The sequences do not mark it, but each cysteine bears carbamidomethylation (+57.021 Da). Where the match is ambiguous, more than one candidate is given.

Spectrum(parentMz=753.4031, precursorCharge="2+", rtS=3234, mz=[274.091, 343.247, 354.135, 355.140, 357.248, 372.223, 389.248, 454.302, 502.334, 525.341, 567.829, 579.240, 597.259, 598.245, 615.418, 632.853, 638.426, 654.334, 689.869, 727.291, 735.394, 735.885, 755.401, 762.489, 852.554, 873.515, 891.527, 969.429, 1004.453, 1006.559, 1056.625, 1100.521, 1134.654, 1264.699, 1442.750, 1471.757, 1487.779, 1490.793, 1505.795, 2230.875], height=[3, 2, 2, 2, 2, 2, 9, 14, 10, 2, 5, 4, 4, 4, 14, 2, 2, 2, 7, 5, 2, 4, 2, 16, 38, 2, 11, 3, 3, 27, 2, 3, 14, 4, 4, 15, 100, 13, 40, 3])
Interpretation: QNEKDEFLITLR, probability 0.99
Modified residues: none; Error: +2.1 ppm; Bonds covered: 7 of 11; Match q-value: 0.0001; Observed mass: 1504.792 Da; Order not fixed by the main ion series: Q1-E3, T10-R12
Assigned peaks:
b3-H2O 354.135
y3-NH3 372.223
y3 389.248
y4 502.334
y9(2+) 567.829
b5-H2O 597.259
b5-NH3 598.245
y5 615.418
b6-NH3 727.291
y6 762.489
y7-H2O 873.515
y7 891.527
b8 1004.453
y8 1006.559
b9-NH3 1100.521
y9 1134.654
precursor 1505.795

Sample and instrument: Digested with trypsin. The measurements were made on timsTOF Pro.